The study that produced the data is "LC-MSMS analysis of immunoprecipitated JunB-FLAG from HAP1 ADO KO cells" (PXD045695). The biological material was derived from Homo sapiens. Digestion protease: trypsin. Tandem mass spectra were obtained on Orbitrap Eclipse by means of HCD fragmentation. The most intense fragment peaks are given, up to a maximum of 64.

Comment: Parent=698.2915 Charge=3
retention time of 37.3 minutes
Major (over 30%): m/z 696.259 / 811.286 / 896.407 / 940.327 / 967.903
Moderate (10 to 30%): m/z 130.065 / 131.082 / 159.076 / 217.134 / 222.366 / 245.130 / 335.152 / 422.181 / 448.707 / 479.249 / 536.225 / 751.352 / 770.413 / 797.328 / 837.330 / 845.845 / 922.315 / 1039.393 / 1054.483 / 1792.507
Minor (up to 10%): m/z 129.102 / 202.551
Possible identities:
1. GTPFPHGSSWVEDC[Carbamidomethyl]NSC[Carbamidomethyl]R | confident
Modified residues: carbamidomethylation on C14 and carbamidomethylation on C17 | Molecular formula: C87H125N27O30S2 | Theoretical neutral mass: 2091.8527 Da | Mass error: -0.0 ppm | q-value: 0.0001 | Protein: Protein jagged-2 (JAG2, Q9Y219) | Organism: Homo sapiens | Measured neutral mass: 2091.853 Da | Order taken from the database: G1-T2, P3-F4, H6-W10, C17-R18
Marked peaks: 131.082 -> a2; 159.076 -> b2; 217.134 -> int. PF-CO; 245.130 -> int. PF; 335.152 -> y2; 422.181 -> y3; 536.225 -> y4; 696.259 -> y5; 797.328 -> y13²⁺; 811.286 -> y6; 837.330 -> y14-NH3²⁺; 845.845 -> y14²⁺; 922.315 -> y7-H2O; 940.327 -> y7; 967.903 -> y16²⁺; 1039.393 -> y8; 1054.483 -> b10